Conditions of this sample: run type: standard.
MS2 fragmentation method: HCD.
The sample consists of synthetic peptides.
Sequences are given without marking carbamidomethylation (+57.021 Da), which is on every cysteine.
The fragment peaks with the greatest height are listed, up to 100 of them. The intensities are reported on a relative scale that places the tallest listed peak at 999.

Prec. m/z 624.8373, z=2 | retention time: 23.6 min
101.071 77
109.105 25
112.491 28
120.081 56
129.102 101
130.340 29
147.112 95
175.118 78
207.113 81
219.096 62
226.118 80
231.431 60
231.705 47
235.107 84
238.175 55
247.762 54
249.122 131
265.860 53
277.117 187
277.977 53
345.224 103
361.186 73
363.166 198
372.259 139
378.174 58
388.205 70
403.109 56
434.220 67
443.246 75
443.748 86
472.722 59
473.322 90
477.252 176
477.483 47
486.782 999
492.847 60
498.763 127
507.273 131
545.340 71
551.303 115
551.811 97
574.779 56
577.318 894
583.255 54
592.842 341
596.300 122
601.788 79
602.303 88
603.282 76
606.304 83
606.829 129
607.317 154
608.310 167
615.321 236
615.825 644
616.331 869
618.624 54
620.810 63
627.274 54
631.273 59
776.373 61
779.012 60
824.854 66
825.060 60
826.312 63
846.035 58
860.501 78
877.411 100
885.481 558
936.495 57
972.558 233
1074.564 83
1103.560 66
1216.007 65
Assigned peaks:
y1 +R	175.118
y3 +AV	345.224
y4 +K	473.322
y9	972.558
y9^2	486.782
y10^2 +E	551.303
b2 +FE	277.117
b10	1074.564
b6-17	631.273
a2	249.122
prec-17^2	616.331
imm Q	101.071
imm F	120.081
Interpretation: FESGNLQKAVR
How sure: fairly high, 95%
Formula: C54H89N17O17 | Calculated mass: 1247.6622 Da | Mass error: -1.8 ppm | Intensity explained: 30% | Observed mass: 1247.660 Da